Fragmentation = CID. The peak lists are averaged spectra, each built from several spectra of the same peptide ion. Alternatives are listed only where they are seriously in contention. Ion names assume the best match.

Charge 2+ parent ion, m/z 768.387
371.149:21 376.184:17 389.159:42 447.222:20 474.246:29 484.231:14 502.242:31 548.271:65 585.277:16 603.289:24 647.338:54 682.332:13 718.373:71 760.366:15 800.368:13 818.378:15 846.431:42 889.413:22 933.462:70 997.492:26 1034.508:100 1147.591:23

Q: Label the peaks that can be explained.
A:
* 371.149 = b4-H2O
* 376.184 = y3
* 389.159 = b4
* 447.222 = y4
* 474.246 = a5
* 484.231 = b5-H2O
* 502.242 = b5
* 548.271 = y5
* 585.277 = b6-H2O
* 603.289 = b6
* 647.338 = y6
* 682.332 = y13(2+)
* 718.373 = y7
* 800.368 = b8-H2O
* 818.378 = b8
* 846.431 = y8
* 889.413 = b9
* 933.462 = y9
* 1034.508 = y10
* 1147.591 = y11

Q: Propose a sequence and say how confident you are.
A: ATSEITSQAVTANSR
Certainty: 99%
Runners-up: nothing close

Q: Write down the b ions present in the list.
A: b4, b5, b6, b8 and b9.

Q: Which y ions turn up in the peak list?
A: y3, y4, y5, y6, y7, y8, y9, y10, y11 and y13.